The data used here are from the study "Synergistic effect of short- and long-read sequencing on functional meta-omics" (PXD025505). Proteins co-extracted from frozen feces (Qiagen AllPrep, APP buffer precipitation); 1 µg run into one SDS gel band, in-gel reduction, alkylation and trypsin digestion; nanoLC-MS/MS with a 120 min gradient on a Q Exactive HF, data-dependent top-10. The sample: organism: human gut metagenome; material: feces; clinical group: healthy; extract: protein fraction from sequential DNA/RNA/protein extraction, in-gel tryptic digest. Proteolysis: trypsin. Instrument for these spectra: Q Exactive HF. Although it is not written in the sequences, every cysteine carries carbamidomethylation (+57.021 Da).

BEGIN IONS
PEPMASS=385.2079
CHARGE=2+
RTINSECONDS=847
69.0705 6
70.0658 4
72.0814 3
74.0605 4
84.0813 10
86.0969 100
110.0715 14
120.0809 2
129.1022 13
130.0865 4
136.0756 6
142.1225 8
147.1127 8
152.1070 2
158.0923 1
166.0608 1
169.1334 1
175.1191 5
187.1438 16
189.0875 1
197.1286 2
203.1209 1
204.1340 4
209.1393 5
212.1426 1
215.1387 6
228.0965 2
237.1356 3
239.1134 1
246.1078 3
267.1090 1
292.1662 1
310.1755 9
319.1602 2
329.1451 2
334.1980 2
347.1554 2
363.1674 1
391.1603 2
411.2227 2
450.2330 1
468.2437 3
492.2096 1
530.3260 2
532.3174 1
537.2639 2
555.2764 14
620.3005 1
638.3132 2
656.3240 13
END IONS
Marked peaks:
147.11,y1 +K
310.18,y2 +Y
411.22,y3 +T
468.24,y4 +G
555.28,y5 +S
656.32,y6 +T
215.14,b2 +IT
129.10,y1-H2O
130.09,y1-NH3
292.17,y2-H2O
450.23,y4-H2O
537.26,y5-H2O
638.31,y6-H2O
197.13,b2-H2O
187.14,a2
189.09,TS internal
228.10,TSG-H2O internal
246.11,TSG internal
347.16,TSGT internal
74.06,imm T
84.08,imm K-NH3
86.10,imm L/I
136.08,imm Y
Call: ITSGTYK (99%)
Elemental formula: C34H56N8O12
Precursor mass error: -0.7 ppm
Matched intensity: 74%
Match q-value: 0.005